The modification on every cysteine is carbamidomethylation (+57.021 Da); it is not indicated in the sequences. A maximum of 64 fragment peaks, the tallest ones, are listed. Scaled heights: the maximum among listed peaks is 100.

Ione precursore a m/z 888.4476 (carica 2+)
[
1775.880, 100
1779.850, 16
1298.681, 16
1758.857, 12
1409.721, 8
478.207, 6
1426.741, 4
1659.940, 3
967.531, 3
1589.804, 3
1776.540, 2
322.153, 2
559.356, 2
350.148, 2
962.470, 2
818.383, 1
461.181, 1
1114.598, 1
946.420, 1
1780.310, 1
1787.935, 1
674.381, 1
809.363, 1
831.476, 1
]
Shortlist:
1) WYQPSFHGVDLSALR (prob. 0.99)
PTMs: none; Mass error: +0.9 ppm; Matched intensity: 79%; Precursor neutral mass: 1774.881 Da; Cleavage: one end was not made by the enzyme
Fragment annotation: a2 = 322.153, b2 = 350.148, b3-NH3 = 461.181, b3 = 478.207, y5 = 559.356, y6 = 674.381, b6 = 809.363, b7 = 946.420, y9 = 967.531, y10 = 1114.598, y12 = 1298.681, y13-NH3 = 1409.721, y13 = 1426.741, y14 = 1589.804, precursor = 1775.880

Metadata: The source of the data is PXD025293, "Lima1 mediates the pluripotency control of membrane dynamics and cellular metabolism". Organism: Mus musculus. Cleavage enzyme: trypsin. Measured on timsTOF Pro. Charge deconvolution was applied to those fragments whose charge was readable.